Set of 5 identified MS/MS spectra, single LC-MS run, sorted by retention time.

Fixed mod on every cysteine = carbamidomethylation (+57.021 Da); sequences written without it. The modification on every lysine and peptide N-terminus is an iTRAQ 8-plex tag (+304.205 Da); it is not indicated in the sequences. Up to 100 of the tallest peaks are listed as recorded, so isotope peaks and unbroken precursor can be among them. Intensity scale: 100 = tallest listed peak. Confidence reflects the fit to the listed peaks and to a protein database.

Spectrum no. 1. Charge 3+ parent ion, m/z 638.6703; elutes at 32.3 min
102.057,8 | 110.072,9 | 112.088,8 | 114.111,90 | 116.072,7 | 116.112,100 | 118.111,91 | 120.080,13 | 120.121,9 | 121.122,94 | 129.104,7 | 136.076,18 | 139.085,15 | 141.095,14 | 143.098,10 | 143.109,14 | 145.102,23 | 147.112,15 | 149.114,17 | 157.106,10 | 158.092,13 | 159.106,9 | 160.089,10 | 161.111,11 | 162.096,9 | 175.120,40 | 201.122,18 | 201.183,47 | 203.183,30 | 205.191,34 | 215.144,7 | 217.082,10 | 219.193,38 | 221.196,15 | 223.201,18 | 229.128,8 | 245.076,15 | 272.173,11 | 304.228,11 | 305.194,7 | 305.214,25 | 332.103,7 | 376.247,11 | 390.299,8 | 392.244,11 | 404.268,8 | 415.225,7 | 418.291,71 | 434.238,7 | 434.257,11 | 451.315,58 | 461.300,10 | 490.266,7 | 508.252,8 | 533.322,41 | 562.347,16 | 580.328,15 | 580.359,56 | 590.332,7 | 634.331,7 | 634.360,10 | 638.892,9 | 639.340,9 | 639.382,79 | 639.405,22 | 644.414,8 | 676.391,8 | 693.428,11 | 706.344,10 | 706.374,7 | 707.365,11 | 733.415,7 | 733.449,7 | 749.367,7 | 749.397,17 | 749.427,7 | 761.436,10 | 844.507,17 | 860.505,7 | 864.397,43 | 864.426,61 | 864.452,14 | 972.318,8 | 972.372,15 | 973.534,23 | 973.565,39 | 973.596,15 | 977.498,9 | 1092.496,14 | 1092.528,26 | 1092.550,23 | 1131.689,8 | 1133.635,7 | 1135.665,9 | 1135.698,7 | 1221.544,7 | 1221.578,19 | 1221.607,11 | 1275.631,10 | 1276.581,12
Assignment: LDTDDLDEIEK
Confidence in the match: firm
Chemical formula: C68[13C]14H136N18[15N]2O31
Theoretical neutral mass: 1913.0091 Da
Source protein: RNA helicase (DDX19A, A0ABI7WAL5)
Neutral mass: 1912.989 Da
Residues whose order the peaks leave open: none
Fragment assignments:
ion	m/z
tag reporter	114.111
tag reporter	116.112
tag reporter	118.111
tag reporter	120.121
tag reporter	121.122
a1	390.299
b1	418.291
y1	451.315
b2	533.322
y2-H2O	562.347
y2	580.359
b3	634.360
y3	693.428
b4	749.397
b5	864.426
b6	977.498
b7	1092.528
b8	1221.578

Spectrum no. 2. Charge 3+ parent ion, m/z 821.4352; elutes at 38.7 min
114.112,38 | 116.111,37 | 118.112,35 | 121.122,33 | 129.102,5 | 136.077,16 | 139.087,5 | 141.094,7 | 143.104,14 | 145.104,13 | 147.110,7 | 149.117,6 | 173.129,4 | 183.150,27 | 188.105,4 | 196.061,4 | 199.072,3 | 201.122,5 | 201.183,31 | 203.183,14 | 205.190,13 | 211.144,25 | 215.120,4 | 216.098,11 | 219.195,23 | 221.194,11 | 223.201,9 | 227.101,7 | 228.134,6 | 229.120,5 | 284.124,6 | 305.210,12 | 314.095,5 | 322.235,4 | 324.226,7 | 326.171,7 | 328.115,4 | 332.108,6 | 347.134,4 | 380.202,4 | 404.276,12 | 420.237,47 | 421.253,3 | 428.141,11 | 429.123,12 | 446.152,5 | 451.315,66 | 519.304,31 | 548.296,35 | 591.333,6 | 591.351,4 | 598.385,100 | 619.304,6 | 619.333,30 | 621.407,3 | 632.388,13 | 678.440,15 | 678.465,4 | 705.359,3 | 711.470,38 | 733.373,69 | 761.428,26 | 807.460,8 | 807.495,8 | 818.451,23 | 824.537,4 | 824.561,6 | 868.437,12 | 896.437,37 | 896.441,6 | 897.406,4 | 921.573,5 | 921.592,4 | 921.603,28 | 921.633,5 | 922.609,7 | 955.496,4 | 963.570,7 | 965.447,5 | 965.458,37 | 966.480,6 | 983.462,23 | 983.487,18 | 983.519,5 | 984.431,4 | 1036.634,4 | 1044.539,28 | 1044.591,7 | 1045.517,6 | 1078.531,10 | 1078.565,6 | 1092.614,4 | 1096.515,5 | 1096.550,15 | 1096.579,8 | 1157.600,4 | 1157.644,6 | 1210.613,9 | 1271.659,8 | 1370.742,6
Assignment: DQANYSLNTDDPLIFK
Confidence in the match: firm
Chemical formula: C96[13C]14H172N26[15N]2O35
Theoretical neutral mass: 2461.2950 Da
Source protein: Adenosine deaminase (ADA, A0ABI7YI20)
Neutral mass: 2461.284 Da
Residues whose order the peaks leave open: T9-D10
Fragment assignments:
ion	m/z
tag reporter	114.112
tag reporter	116.111
tag reporter	118.112
tag reporter	121.122
imm. Y	136.077
internal SL-CO	173.129
internal PL-CO	183.150
internal SL	201.122
internal PL	211.144
internal NT	216.098
internal LN	228.134
whole tag	305.210
internal TDD-H2O	314.095
internal PLI	324.226
internal DPL	326.171
internal DDP	328.115
internal TDD	332.108
b1	420.237
internal NTDD	446.152
y1	451.315
b2	548.296
a3	591.333
y2	598.385
b3	619.333
y3	711.470
b4	733.373
y4	824.561
b5	896.441
y5	921.603
y5 M+1	922.609
b6-H2O	965.458
b6	983.462
y6	1036.634
b7-H2O	1078.531
b7	1096.550
b8	1210.613

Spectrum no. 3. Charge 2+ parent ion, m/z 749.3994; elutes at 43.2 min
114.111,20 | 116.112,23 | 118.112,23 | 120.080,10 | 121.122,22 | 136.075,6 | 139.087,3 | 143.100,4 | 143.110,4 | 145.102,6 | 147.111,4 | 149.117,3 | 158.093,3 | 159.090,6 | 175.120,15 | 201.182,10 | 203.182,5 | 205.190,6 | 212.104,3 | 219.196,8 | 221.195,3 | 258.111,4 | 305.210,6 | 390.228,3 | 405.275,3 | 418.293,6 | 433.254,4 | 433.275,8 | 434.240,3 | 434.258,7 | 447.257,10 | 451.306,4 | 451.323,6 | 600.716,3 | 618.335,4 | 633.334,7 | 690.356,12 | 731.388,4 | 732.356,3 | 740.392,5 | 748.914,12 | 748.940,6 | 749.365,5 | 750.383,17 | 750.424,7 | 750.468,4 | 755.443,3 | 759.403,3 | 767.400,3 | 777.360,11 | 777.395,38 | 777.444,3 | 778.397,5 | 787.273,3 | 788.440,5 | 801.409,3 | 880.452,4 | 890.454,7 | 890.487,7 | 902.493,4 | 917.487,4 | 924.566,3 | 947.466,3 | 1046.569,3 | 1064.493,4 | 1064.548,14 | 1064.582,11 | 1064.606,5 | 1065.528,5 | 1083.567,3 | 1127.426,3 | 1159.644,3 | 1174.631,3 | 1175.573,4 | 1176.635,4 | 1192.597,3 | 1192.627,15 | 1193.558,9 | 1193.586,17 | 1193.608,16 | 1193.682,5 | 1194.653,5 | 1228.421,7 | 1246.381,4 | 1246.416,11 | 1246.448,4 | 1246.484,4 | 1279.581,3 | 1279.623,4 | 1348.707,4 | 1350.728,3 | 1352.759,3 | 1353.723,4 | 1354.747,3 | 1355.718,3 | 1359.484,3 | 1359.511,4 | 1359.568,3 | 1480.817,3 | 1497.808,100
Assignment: EFEGLLAQMR
Confidence in the match: good
Chemical formula: C59[13C]7H108N17[15N]O19S
Theoretical neutral mass: 1496.7964 Da
Source protein: LIM and calponin homology domains 1 (LIMCH1, A0ABI7ZIM3)
Neutral mass: 1496.784 Da
Residues whose order the peaks leave open: L6-A7
Fragment assignments:
ion	m/z
tag reporter	114.111
tag reporter	116.112
tag reporter	118.112
tag reporter	121.122
y1-NH3	158.093
y1	175.120
whole tag	305.210
b1	434.258
y5	618.335
parent-H2O++	740.392
b4	767.400
y7	788.440
b5	880.452
y8	917.487
b7-H2O	1046.569
y9	1064.548
b7	1064.582
b8-H2O	1174.631
b8	1192.627

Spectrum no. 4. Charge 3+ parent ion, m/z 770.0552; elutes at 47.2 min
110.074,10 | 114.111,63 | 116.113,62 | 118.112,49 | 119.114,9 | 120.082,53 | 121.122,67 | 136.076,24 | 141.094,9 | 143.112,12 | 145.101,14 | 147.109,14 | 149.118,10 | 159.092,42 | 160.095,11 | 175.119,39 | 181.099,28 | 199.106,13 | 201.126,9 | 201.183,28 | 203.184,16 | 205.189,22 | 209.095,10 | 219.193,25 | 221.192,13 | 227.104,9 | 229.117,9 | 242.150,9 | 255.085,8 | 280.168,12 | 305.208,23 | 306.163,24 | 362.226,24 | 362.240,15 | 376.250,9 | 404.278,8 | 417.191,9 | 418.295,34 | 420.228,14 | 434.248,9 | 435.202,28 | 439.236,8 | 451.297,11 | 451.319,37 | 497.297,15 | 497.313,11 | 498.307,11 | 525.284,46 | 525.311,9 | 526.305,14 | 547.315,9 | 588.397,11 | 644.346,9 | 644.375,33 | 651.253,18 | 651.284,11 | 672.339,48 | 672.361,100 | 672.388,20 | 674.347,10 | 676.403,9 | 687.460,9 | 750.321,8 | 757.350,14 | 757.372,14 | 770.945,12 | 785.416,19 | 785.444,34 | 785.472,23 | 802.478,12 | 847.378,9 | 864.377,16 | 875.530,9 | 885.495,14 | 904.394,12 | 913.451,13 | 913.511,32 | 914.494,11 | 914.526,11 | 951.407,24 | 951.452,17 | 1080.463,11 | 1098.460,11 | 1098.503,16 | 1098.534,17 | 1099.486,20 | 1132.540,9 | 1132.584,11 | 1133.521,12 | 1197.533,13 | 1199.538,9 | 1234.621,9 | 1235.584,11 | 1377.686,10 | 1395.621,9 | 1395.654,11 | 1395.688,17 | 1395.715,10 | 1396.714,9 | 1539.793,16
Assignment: GYFIQPTVFSNVTDEMR
Confidence in the match: firm
Chemical formula: C97[13C]7H158N25[15N]O31S
Theoretical neutral mass: 2307.1512 Da
Source protein: Aldehyde dehydrogenase domain-containing protein (ALDH1A1, A0ABI7Y9T4)
Neutral mass: 2307.144 Da
Residues whose order the peaks leave open: Y2-F3, P6-V8, N11-V12, T13-D14
Fragment assignments:
ion	m/z
tag reporter	114.111
tag reporter	116.113
tag reporter	118.112
tag reporter	119.114
tag reporter	121.122
imm. Y	136.076
y1	175.119
y2	306.163
b1	362.240
y3-H2O	417.191
y3	435.202
a2	497.297
a3	644.375
y5	651.284
b3	672.361
b4	785.444
y7-NH3	847.378
y7	864.377
b5	913.511
y8	951.407
y9-H2O	1080.463
y9	1098.503
y12	1395.654

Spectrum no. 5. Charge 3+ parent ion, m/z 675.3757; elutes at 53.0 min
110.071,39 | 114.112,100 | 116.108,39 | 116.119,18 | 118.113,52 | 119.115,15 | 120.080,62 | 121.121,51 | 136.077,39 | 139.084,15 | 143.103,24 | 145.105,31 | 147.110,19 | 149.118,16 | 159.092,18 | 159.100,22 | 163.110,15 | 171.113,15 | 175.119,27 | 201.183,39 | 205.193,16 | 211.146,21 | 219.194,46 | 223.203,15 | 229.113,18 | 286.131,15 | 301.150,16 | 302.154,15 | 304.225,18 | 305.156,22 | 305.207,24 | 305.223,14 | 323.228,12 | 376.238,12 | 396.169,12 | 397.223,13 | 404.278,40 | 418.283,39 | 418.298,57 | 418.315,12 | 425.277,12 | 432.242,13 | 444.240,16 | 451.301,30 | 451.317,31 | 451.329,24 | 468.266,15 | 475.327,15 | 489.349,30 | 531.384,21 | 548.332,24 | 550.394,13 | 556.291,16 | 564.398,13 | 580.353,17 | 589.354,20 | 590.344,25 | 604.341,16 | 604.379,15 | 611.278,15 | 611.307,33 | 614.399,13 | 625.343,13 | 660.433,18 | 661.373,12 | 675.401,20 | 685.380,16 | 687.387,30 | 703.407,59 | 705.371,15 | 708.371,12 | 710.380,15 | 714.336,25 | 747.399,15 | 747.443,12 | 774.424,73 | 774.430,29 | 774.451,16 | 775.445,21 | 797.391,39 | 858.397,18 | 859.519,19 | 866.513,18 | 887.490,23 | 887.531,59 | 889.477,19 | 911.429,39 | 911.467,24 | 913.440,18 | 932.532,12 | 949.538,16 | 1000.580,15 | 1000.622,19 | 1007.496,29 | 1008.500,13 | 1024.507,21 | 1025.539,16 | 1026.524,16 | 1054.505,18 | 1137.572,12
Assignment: LGNNALLLNSVMSAFR
Confidence in the match: firm
Chemical formula: C82[13C]7H150N25[15N]O25S
Theoretical neutral mass: 2023.1191 Da
Source protein: VPS35 endosomal protein-sorting factor-like (VPS35L, A0ABI7ZDQ0)
Neutral mass: 2023.105 Da
Residues whose order the peaks leave open: M12-F15
Fragment assignments:
ion	m/z
tag reporter	114.112
tag reporter	116.108
tag reporter	116.119
tag reporter	118.113
tag reporter	119.115
tag reporter	121.121
y1	175.119
internal NSV	301.150
y2-NH3	305.156
b1	418.298
b2	475.327
b3	589.354
y5	611.307
y12++	661.373
b4-H2O	685.380
b4	703.407
y6	710.380
b5	774.451
y7	797.391
b6	887.531
y8	911.429
b7	1000.622
y9-NH3	1007.496
y9-NH3 M+1	1008.500
y9	1024.507

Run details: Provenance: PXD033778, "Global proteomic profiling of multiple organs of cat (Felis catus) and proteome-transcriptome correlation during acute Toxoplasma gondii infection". Derived from Felis catus. Tissue lysed in urea/thiourea, trypsin digestion, 8-plex iTRAQ labelling, SCX into 20 fractions, nanoLC on C18, TripleTOF 5600 data-dependent acquisition. Sample conditions: time: 7 days post-infection. The proteins underwent trypsin digestion. Mass spectrometer: TripleTOF 5600.